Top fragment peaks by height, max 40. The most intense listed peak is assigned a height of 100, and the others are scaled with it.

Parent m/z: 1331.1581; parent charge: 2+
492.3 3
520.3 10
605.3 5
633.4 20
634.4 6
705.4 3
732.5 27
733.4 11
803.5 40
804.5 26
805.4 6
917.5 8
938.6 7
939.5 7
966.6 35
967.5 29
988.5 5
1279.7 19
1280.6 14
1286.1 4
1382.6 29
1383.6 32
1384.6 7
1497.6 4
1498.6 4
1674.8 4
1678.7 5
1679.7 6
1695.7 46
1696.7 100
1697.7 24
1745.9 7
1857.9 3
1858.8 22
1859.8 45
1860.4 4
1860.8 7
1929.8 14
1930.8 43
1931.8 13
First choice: [TMTpro]-SGALVAYPTDSC[Carbamidomethyl]FALGC[Carbamidomethyl]QLGNR (0.90)
PTMs: a TMTpro tag on the N-terminus, carbamidomethylation on C12 and carbamidomethylation on C17; Molecular formula: C108[13C]7H182N30[15N]2O36S2; Error: +0.2 ppm; Explained intensity: 49%; Bond coverage: 10 of 21; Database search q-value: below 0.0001; Neutral mass: 2660.302 Da
Labelled peaks:
492.3 3 a3+
520.3 10 b3+
605.3 5 a4+
633.4 20 b4+
634.4 6 b4+ M+1
705.4 3 ?
732.5 27 b5+
733.4 11 b5+ M+1
803.5 40 b6+
804.5 26 ?
805.4 6 ?
917.5 8 y8+
938.6 7 a7+
939.5 7 ?
966.6 35 b7+
967.5 29 ?
988.5 5 y9+
1279.7 19 b10+
1280.6 14 b10+ M+1
1286.1 4 ?
1382.6 29 y12+
1383.6 32 ?
1384.6 7 ?
1497.6 4 y13+
1498.6 4 y13+ M+1
1674.8 4 ?
1678.7 5 y15-NH3+
1679.7 6 y15-NH3+ M+1
1695.7 46 y15+
1696.7 100 ?
1697.7 24 ?
1745.9 7 ?
1857.9 3 b15+
1858.8 22 y16+
1859.8 45 ?
1860.4 4 ?
1860.8 7 ?
1929.8 14 y17+
1930.8 43 ?
1931.8 13 ?

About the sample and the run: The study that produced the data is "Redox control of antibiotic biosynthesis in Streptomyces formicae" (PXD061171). The analysed material came from Streptomyces formicae. Sample conditions: material: whole-cell biomass; medium: SFM agar; time: 5 days growth. The sample was digested using trypsin. Acquired on Orbitrap Eclipse with CID. Expect fragment mass errors of up to 0.5 m/z.